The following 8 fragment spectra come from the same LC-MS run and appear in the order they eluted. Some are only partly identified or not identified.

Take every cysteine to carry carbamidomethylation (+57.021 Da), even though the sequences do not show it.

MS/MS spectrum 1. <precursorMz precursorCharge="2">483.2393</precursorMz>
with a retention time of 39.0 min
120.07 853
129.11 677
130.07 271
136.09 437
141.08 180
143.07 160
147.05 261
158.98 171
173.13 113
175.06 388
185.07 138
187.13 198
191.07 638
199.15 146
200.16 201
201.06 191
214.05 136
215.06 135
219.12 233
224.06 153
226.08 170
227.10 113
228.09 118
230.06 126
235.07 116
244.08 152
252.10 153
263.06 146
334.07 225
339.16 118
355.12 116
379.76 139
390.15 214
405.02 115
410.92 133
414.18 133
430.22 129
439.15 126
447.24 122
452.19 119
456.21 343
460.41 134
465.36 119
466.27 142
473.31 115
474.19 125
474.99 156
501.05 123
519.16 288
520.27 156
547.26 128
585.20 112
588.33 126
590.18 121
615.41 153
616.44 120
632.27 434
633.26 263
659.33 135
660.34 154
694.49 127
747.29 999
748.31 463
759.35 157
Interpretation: AFDLENTR [likely]
Ions assigned:
120.07 853 (imm(F))
129.11 677 (?)
130.07 271 (?)
136.09 437 (?)
141.08 180 (?)
143.07 160 (?)
147.05 261 (?)
158.98 171 (?)
173.13 113 (?)
175.06 388 (y1)
185.07 138 (?)
187.13 198 (?)
191.07 638 (a2)
199.15 146 (?)
200.16 201 (?)
201.06 191 (?)
214.05 136 (?)
215.06 135 (?)
219.12 233 (b2)
224.06 153 (?)
226.08 170 (?)
227.10 113 (?)
228.09 118 (?)
230.06 126 (?)
235.07 116 (?)
244.08 152 (?)
252.10 153 (?)
263.06 146 (?)
334.07 225 (b3)
339.16 118 (?)
355.12 116 (?)
379.76 139 (?)
390.15 214 (y3)
405.02 115 (?)
410.92 133 (?)
414.18 133 (?)
430.22 129 (?)
439.15 126 (?)
447.24 122 (b4)
452.19 119 (?)
456.21 343 (?)
460.41 134 (?)
465.36 119 (?)
466.27 142 (?)
473.31 115 (?)
474.19 125 (precursor-H2O++)
474.99 156 (?)
501.05 123 (?)
519.16 288 (y4)
520.27 156 (?)
547.26 128 (?)
585.20 112 (?)
588.33 126 (?)
590.18 121 (?)
615.41 153 (?)
616.44 120 (?)
632.27 434 (y5)
633.26 263 (?)
659.33 135 (?)
660.34 154 (?)
694.49 127 (?)
747.29 999 (y6)
748.31 463 (y6 isotope)
759.35 157 (?)

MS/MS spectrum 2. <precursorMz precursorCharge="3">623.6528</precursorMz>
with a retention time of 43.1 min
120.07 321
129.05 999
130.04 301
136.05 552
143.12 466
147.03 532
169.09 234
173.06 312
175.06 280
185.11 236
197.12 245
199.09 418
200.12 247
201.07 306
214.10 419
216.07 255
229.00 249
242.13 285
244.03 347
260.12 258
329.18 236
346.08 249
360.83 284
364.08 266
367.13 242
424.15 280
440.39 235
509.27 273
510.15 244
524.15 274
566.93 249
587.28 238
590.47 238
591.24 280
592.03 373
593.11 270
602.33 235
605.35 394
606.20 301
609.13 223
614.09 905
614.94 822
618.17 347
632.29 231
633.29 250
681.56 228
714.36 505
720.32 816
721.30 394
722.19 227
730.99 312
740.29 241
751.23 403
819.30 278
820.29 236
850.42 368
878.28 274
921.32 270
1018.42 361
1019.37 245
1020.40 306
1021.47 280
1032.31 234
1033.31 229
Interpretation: QITVYDESNVPAKYNK [very likely]
Calculated mass: 1867.9316 Da | Organism: Exaiptasia diaphana
Ions assigned:
120.07 321 (?)
129.05 999 (y1-H2O)
130.04 301 (?)
136.05 552 (imm(Y))
143.12 466 (?)
147.03 532 (y1)
169.09 234 (?)
173.06 312 (?)
175.06 280 (?)
185.11 236 (?)
197.12 245 (?)
199.09 418 (?)
200.12 247 (?)
201.07 306 (?)
214.10 419 (a2)
216.07 255 (?)
229.00 249 (?)
242.13 285 (b2)
244.03 347 (?)
260.12 258 (?)
329.18 236 (?)
346.08 249 (?)
360.83 284 (y6++ or b6++)
364.08 266 (?)
367.13 242 (?)
424.15 280 (y3)
440.39 235 (?)
509.27 273 (?)
510.15 244 (?)
524.15 274 (?)
566.93 249 (?)
587.28 238 (b5-H2O)
590.47 238 (?)
591.24 280 (?)
592.03 373 (?)
593.11 270 (?)
602.33 235 (?)
605.35 394 (b5)
606.20 301 (?)
609.13 223 (?)
614.09 905 (?)
614.94 822 (?)
618.17 347 (?)
632.29 231 (?)
633.29 250 (y11++)
681.56 228 (?)
714.36 505 (y12++)
720.32 816 (y6 or b6)
721.30 394 (?)
722.19 227 (?)
730.99 312 (?)
740.29 241 (?)
751.23 403 (?)
819.30 278 (y7)
820.29 236 (?)
850.42 368 (?)
878.28 274 (?)
921.32 270 (?)
1018.42 361 (?)
1019.37 245 (?)
1020.40 306 (y9)
1021.47 280 (?)
1032.31 234 (?)
1033.31 229 (?)

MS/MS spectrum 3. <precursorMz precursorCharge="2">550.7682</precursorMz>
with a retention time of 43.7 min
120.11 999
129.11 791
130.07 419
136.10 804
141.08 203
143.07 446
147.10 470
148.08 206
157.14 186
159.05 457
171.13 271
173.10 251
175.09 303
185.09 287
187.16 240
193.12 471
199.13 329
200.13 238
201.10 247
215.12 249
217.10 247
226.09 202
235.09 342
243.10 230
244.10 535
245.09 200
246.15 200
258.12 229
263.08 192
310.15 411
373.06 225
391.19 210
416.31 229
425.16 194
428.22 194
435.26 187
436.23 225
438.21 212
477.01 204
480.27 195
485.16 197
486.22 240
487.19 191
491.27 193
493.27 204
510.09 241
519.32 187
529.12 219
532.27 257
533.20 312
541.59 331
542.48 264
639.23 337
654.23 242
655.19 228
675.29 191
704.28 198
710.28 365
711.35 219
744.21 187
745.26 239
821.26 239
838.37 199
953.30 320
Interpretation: FDQATLDYK [very likely]
Calculated mass: 1099.5186 Da | Organism: Exaiptasia diaphana
Ions assigned:
120.11 999 (?)
129.11 791 (y1-H2O)
130.07 419 (?)
136.10 804 (imm(Y))
141.08 203 (?)
143.07 446 (?)
147.10 470 (y1)
148.08 206 (?)
157.14 186 (?)
159.05 457 (?)
171.13 271 (?)
173.10 251 (?)
175.09 303 (?)
185.09 287 (?)
187.16 240 (?)
193.12 471 (?)
199.13 329 (?)
200.13 238 (?)
201.10 247 (?)
215.12 249 (?)
217.10 247 (?)
226.09 202 (?)
235.09 342 (a2)
243.10 230 (?)
244.10 535 (?)
245.09 200 (?)
246.15 200 (?)
258.12 229 (?)
263.08 192 (b2)
310.15 411 (y2)
373.06 225 (b3-H2O)
391.19 210 (b3)
416.31 229 (?)
425.16 194 (y3)
428.22 194 (?)
435.26 187 (?)
436.23 225 (?)
438.21 212 (?)
477.01 204 (?)
480.27 195 (?)
485.16 197 (?)
486.22 240 (?)
487.19 191 (?)
491.27 193 (?)
493.27 204 (?)
510.09 241 (?)
519.32 187 (?)
529.12 219 (?)
532.27 257 (?)
533.20 312 (?)
541.59 331 (precursor-H2O++)
542.48 264 (?)
639.23 337 (y5)
654.23 242 (?)
655.19 228 (?)
675.29 191 (?)
704.28 198 (?)
710.28 365 (y6)
711.35 219 (y6 isotope)
744.21 187 (?)
745.26 239 (?)
821.26 239 (?)
838.37 199 (y7)
953.30 320 (y8)

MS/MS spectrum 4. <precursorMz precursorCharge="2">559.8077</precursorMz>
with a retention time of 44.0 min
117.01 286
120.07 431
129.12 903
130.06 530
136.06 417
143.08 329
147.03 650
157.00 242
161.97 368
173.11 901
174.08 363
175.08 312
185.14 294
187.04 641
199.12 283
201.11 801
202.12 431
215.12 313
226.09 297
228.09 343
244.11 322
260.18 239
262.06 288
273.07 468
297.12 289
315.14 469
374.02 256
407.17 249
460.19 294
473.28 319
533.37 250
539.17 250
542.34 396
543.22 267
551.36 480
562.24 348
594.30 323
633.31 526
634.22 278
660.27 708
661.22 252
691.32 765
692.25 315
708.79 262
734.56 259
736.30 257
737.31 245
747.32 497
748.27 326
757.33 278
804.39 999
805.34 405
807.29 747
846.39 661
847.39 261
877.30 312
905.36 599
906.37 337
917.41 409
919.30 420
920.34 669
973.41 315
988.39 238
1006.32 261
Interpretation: NSLLESNLTK [very likely]
Calculated mass: 1117.5979 Da | Organism: Exaiptasia diaphana
Ions assigned:
117.01 286 (?)
120.07 431 (?)
129.12 903 (?)
130.06 530 (?)
136.06 417 (?)
143.08 329 (?)
147.03 650 (y1)
157.00 242 (?)
161.97 368 (?)
173.11 901 (?)
174.08 363 (?)
175.08 312 (?)
185.14 294 (b2-NH3)
187.04 641 (?)
199.12 283 (?)
201.11 801 (?)
202.12 431 (?)
215.12 313 (?)
226.09 297 (?)
228.09 343 (?)
244.11 322 (?)
260.18 239 (?)
262.06 288 (?)
273.07 468 (?)
297.12 289 (b3-H2O)
315.14 469 (b3)
374.02 256 (?)
407.17 249 (?)
460.19 294 (?)
473.28 319 (?)
533.37 250 (?)
539.17 250 (b5-H2O)
542.34 396 (?)
543.22 267 (?)
551.36 480 (?)
562.24 348 (y5)
594.30 323 (?)
633.31 526 (?)
634.22 278 (?)
660.27 708 (?)
661.22 252 (?)
691.32 765 (y6)
692.25 315 (y6 isotope)
708.79 262 (?)
734.56 259 (?)
736.30 257 (?)
737.31 245 (?)
747.32 497 (?)
748.27 326 (?)
757.33 278 (?)
804.39 999 (y7)
805.34 405 (y7 isotope)
807.29 747 (?)
846.39 661 (?)
847.39 261 (?)
877.30 312 (?)
905.36 599 (?)
906.37 337 (?)
917.41 409 (y8)
919.30 420 (?)
920.34 669 (?)
973.41 315 (?)
988.39 238 (?)
1006.32 261 (?)

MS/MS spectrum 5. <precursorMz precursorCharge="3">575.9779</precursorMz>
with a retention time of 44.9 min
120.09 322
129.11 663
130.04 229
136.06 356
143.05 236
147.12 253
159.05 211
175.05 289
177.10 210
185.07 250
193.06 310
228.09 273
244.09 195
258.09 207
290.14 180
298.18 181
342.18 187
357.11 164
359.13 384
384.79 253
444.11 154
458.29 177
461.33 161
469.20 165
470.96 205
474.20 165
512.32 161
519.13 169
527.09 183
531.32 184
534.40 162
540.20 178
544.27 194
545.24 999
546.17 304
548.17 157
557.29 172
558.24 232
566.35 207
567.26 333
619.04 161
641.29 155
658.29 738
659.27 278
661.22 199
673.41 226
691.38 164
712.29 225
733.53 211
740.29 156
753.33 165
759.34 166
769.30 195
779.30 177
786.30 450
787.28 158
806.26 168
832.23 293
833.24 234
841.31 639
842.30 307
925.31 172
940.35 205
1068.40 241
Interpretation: GPSKVDGAEVQISVPSR [near certain]
Calculated mass: 1724.9057 Da
Ions assigned:
120.09 322 (?)
129.11 663 (?)
130.04 229 (?)
136.06 356 (?)
143.05 236 (?)
147.12 253 (?)
159.05 211 (?)
175.05 289 (y1)
177.10 210 (?)
185.07 250 (?)
193.06 310 (?)
228.09 273 (?)
244.09 195 (y2-H2O)
258.09 207 (?)
290.14 180 (?)
298.18 181 (?)
342.18 187 (a4 or y3-NH3)
357.11 164 (b8++)
359.13 384 (y3)
384.79 253 (?)
444.11 154 (?)
458.29 177 (y4)
461.33 161 (?)
469.20 165 (b5)
470.96 205 (b10++)
474.20 165 (?)
512.32 161 (?)
519.13 169 (?)
527.09 183 (?)
531.32 184 (?)
534.40 162 (?)
540.20 178 (?)
544.27 194 (?)
545.24 999 (y5)
546.17 304 (y5 isotope)
548.17 157 (?)
557.29 172 (?)
558.24 232 (?)
566.35 207 (?)
567.26 333 (?)
619.04 161 (?)
641.29 155 (b7)
658.29 738 (y6)
659.27 278 (y6 isotope)
661.22 199 (?)
673.41 226 (?)
691.38 164 (?)
712.29 225 (b8)
733.53 211 (?)
740.29 156 (?)
753.33 165 (?)
759.34 166 (?)
769.30 195 (y7-NH3)
779.30 177 (?)
786.30 450 (y7 or y15++)
787.28 158 (?)
806.26 168 (?)
832.23 293 (?)
833.24 234 (?)
841.31 639 (b9)
842.30 307 (b9 isotope)
925.31 172 (?)
940.35 205 (b10)
1068.40 241 (b11)

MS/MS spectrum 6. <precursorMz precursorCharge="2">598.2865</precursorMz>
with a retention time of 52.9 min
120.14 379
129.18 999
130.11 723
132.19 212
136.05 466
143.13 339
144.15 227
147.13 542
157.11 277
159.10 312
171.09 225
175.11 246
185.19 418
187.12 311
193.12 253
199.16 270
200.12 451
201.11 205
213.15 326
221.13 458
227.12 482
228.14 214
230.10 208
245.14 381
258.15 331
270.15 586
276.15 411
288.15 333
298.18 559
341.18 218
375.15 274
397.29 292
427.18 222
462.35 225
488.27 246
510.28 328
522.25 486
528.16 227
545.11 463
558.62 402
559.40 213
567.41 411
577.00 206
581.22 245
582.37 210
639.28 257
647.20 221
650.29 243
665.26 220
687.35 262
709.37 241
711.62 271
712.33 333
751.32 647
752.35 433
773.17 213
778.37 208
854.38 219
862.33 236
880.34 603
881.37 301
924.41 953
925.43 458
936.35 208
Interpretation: EWETQFVEK [near certain]
Calculated mass: 1194.5557 Da | Organism: Exaiptasia diaphana
Ions assigned:
120.14 379 (imm(F))
129.18 999 (?)
130.11 723 (?)
132.19 212 (?)
136.05 466 (?)
143.13 339 (?)
144.15 227 (?)
147.13 542 (y1)
157.11 277 (?)
159.10 312 (imm(W))
171.09 225 (?)
175.11 246 (?)
185.19 418 (?)
187.12 311 (?)
193.12 253 (?)
199.16 270 (?)
200.12 451 (?)
201.11 205 (?)
213.15 326 (?)
221.13 458 (?)
227.12 482 (?)
228.14 214 (?)
230.10 208 (?)
245.14 381 (?)
258.15 331 (?)
270.15 586 (?)
276.15 411 (y2)
288.15 333 (a2)
298.18 559 (b2-H2O)
341.18 218 (?)
375.15 274 (y3)
397.29 292 (?)
427.18 222 (b3-H2O)
462.35 225 (?)
488.27 246 (?)
510.28 328 (?)
522.25 486 (y4)
528.16 227 (b4-H2O)
545.11 463 (?)
558.62 402 (?)
559.40 213 (?)
567.41 411 (?)
577.00 206 (?)
581.22 245 (?)
582.37 210 (?)
639.28 257 (?)
647.20 221 (?)
650.29 243 (y5)
665.26 220 (?)
687.35 262 (?)
709.37 241 (?)
711.62 271 (?)
712.33 333 (?)
751.32 647 (y6)
752.35 433 (?)
773.17 213 (?)
778.37 208 (?)
854.38 219 (?)
862.33 236 (?)
880.34 603 (y7)
881.37 301 (y7 isotope)
924.41 953 (?)
925.43 458 (?)
936.35 208 (?)

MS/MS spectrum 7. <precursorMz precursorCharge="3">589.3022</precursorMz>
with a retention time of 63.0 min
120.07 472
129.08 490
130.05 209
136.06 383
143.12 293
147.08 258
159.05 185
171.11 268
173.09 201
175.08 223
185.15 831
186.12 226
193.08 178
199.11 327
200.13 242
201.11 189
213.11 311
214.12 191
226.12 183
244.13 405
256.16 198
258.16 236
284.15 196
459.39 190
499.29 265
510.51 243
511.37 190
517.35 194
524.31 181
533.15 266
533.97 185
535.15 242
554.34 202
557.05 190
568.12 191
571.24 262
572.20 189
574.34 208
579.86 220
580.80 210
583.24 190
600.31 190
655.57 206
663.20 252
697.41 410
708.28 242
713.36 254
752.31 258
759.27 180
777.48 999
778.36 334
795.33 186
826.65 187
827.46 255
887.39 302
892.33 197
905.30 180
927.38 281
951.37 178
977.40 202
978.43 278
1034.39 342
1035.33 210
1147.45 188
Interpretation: IVGADYLEEIKSDEGK [near certain]
Calculated mass: 1764.8782 Da
Ions assigned:
120.07 472 (?)
129.08 490 (y1-H2O)
130.05 209 (?)
136.06 383 (imm(Y))
143.12 293 (?)
147.08 258 (y1)
159.05 185 (?)
171.11 268 (?)
173.09 201 (?)
175.08 223 (?)
185.15 831 (a2)
186.12 226 (?)
193.08 178 (?)
199.11 327 (?)
200.13 242 (?)
201.11 189 (?)
213.11 311 (b2)
214.12 191 (?)
226.12 183 (?)
244.13 405 (?)
256.16 198 (?)
258.16 236 (?)
284.15 196 (?)
459.39 190 (?)
499.29 265 (?)
510.51 243 (?)
511.37 190 (?)
517.35 194 (?)
524.31 181 (?)
533.15 266 (?)
533.97 185 (?)
535.15 242 (y5)
554.34 202 (?)
557.05 190 (?)
568.12 191 (?)
571.24 262 (?)
572.20 189 (?)
574.34 208 (y10++)
579.86 220 (?)
580.80 210 (?)
583.24 190 (precursor-H2O+++)
600.31 190 (?)
655.57 206 (?)
663.20 252 (y6)
697.41 410 (?)
708.28 242 (?)
713.36 254 (y12++)
752.31 258 (?)
759.27 180 (y7-NH3)
777.48 999 (y14++)
778.36 334 (?)
795.33 186 (?)
826.65 187 (?)
827.46 255 (?)
887.39 302 (?)
892.33 197 (?)
905.30 180 (y8)
927.38 281 (?)
951.37 178 (?)
977.40 202 (?)
978.43 278 (?)
1034.39 342 (y9)
1035.33 210 (y9 isotope)
1147.45 188 (y10)

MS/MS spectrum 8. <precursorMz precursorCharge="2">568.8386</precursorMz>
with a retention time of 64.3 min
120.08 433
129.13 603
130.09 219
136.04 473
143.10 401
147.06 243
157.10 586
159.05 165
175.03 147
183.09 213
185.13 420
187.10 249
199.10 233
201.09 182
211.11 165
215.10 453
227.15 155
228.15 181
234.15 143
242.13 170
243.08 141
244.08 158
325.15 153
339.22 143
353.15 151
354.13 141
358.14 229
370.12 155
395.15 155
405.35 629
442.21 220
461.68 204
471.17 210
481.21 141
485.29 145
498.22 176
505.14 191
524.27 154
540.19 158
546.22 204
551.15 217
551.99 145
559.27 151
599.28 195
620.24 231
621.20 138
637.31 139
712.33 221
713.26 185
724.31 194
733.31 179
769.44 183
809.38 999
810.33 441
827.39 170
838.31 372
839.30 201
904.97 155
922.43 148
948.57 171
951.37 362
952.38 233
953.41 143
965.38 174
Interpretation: VDLPLQLGPGK [near certain]
Calculated mass: 1135.6601 Da | Organism: Exaiptasia diaphana
Ions assigned:
120.08 433 (?)
129.13 603 (?)
130.09 219 (?)
136.04 473 (?)
143.10 401 (?)
147.06 243 (y1)
157.10 586 (?)
159.05 165 (?)
175.03 147 (?)
183.09 213 (?)
185.13 420 (?)
187.10 249 (a2 or y2-NH3)
199.10 233 (?)
201.09 182 (?)
211.11 165 (?)
215.10 453 (b2)
227.15 155 (?)
228.15 181 (?)
234.15 143 (?)
242.13 170 (?)
243.08 141 (?)
244.08 158 (?)
325.15 153 (?)
339.22 143 (?)
353.15 151 (?)
354.13 141 (?)
358.14 229 (y4)
370.12 155 (?)
395.15 155 (?)
405.35 629 (y8++)
442.21 220 (?)
461.68 204 (y9++)
471.17 210 (y5)
481.21 141 (?)
485.29 145 (?)
498.22 176 (?)
505.14 191 (?)
524.27 154 (?)
540.19 158 (?)
546.22 204 (?)
551.15 217 (?)
551.99 145 (?)
559.27 151 (?)
599.28 195 (y6)
620.24 231 (?)
621.20 138 (?)
637.31 139 (?)
712.33 221 (y7)
713.26 185 (?)
724.31 194 (?)
733.31 179 (?)
769.44 183 (?)
809.38 999 (y8)
810.33 441 (y8 isotope)
827.39 170 (?)
838.31 372 (?)
839.30 201 (?)
904.97 155 (?)
922.43 148 (y9)
948.57 171 (?)
951.37 362 (?)
952.38 233 (?)
953.41 143 (?)
965.38 174 (?)

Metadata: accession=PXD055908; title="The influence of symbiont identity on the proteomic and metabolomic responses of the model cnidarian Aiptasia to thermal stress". Sample: Exaiptasia diaphana. The proteins underwent trypsin digestion. The mass spectrometer used was Orbitrap Fusion Lumos, with HCD as the fragmentation method. Fragment tolerance: 0.5 m/z.